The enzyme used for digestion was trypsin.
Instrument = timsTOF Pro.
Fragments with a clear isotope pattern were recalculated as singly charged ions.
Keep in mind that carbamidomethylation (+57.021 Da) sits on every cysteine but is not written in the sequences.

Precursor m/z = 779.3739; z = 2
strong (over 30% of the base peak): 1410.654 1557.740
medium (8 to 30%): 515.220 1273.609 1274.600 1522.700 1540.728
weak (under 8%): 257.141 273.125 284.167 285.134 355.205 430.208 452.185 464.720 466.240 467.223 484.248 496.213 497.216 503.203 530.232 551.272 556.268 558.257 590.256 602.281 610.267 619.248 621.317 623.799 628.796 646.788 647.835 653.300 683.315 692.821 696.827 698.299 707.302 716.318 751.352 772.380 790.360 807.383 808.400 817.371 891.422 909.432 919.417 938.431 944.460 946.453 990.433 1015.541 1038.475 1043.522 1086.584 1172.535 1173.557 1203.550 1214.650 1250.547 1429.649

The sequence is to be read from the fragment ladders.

Precursor m/z 779.3739 at 2+ works out to 1556.733 Da neutral mass.

Reading the y ions from the C-terminus, with water plus a proton (19.018) as the start:
y2 284.167: +265.149 = tentatively H + K, order unknown
y3 355.205: +71.038 = A
y4 484.248: +129.043 = E
y5 621.317: +137.069 = H
y6 807.383: +186.066 = W
y7 944.460: +137.077 = H
y8 1043.522: +99.062 = V
y10 1273.609: +230.087 = tentatively E + T, order unknown
y11 1410.654: +137.045 = H
Final y -> MH+: 147.09 = F

Here is the b series, read from the N-terminus and starting from a proton (1.007):
b2 285.134: +284.127 = tentatively F + H, order unknown
b4 515.220: +230.086 = tentatively E + T, order unknown
b6 751.352: +236.132 = tentatively H + V, order unknown
b ion 1203.550: +452.198 = a gap, not read here
MH+ less water exceeds the last b ion by 336.18, corresponding to a gap, not read here

Sequence with mass gaps: FH<gap 230.086>VHWHEA<gap 265.149>.

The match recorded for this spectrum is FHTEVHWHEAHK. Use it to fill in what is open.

TE weighs 230.090, for the gap of 230.086.
HK weighs 265.154, for the gap of 265.149.
Whole peptide: calculated 1556.727 Da, measured 1556.733.

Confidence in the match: very strong
Fragment annotation:
* 257.141 = a2
* 284.167 = y2
* 285.134 = b2
* 355.205 = y3
* 466.240 = y4-H2O
* 467.223 = y4-NH3
* 484.248 = y4
* 497.216 = b4-H2O
* 515.220 = b4
* 602.281 = b9²⁺
* 621.317 = y5
* 628.796 = b10-H2O²⁺
* 696.827 = y11-H2O²⁺
* 751.352 = b6
* 790.360 = y6-NH3
* 807.383 = y6
* 919.417 = b7-H2O
* 944.460 = y7
* 1043.522 = y8
* 1203.550 = b9
* 1273.609 = y10
* 1410.654 = y11
* 1557.740 = precursor